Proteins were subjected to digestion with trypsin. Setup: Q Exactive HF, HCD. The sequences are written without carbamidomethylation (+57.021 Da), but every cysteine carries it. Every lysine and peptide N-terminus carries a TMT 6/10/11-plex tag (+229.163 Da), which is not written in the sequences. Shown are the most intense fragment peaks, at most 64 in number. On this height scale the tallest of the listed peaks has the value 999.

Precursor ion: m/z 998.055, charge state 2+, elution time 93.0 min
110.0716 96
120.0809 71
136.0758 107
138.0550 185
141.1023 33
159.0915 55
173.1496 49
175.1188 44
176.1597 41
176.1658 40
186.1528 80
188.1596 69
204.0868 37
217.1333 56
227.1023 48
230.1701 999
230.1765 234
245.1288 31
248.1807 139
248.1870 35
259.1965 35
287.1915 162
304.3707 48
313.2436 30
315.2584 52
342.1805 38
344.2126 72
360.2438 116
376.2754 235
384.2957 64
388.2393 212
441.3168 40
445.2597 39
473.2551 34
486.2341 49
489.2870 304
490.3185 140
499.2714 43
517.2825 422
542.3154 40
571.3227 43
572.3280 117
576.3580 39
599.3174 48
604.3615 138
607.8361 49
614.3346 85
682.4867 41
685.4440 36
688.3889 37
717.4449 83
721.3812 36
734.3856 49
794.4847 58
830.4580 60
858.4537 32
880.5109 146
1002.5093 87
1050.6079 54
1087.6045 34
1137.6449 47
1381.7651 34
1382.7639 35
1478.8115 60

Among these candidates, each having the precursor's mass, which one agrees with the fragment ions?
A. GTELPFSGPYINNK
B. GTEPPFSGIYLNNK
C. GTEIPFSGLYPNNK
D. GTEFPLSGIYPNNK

Answer: B
In terms of matched b and y ions, the counts are 9 for A, 15 for B, 7 for C and 7 for D.

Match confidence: secure
Annotation:
Imm-F 120.0809
Imm-Y 136.0758
internal PF-CO 217.1333
internal EP 227.1023
intact tag 230.1701
internal PF 245.1288
a1 259.1965
b1 287.1915
internal PPF 342.1805
a2 360.2438
y1 376.2754
b2 388.2393
internal PPFSG 486.2341
a3 489.2870
y2 490.3185
b3-H2O 499.2714
b3 517.2825
internal PPFSGI 599.3174
y3 604.3615
b4 614.3346
y4 717.4449
a6 830.4580
b6 858.4537
y5 880.5109
b8 1002.5093
y7 1050.6079
y8 1137.6449
y10 1381.7651
y10 M+1 1382.7639
y11 1478.8115